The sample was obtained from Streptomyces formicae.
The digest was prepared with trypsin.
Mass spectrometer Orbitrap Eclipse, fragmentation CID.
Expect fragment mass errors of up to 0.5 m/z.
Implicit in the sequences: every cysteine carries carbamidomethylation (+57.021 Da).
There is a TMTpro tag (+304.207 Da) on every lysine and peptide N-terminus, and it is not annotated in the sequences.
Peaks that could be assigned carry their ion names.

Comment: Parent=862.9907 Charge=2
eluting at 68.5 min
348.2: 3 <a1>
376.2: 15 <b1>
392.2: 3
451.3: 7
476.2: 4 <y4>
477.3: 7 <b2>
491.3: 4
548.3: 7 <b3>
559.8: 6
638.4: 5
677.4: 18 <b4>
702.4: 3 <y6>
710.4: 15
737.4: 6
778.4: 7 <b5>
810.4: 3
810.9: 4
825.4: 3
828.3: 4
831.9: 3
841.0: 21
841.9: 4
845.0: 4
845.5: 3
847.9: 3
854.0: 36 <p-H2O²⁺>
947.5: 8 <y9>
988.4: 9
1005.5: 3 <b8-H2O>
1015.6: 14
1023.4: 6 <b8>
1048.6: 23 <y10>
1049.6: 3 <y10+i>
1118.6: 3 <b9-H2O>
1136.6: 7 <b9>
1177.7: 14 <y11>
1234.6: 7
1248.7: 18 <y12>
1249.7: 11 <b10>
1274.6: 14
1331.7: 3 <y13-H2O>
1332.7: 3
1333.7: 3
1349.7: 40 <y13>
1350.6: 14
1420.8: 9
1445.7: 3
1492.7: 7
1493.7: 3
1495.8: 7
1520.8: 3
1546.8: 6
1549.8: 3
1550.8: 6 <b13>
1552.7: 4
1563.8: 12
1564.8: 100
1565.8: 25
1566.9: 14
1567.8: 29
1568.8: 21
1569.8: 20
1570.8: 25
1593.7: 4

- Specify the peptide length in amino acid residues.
  14 amino acid residues.

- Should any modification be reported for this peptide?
  Negative.

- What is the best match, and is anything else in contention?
  ATAETSGTLLTLSR
Match probability: 99%
Also possible: nothing close

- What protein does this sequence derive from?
  cAMP-binding proteins-catabolite gene activator and regulatory subunit of cAMP-dependent protein kinase (KY5_0683, A0A291Q1T7), residues 180 to 193.

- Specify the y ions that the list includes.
  y4, y6, y9, y10, y11, y12 and y13.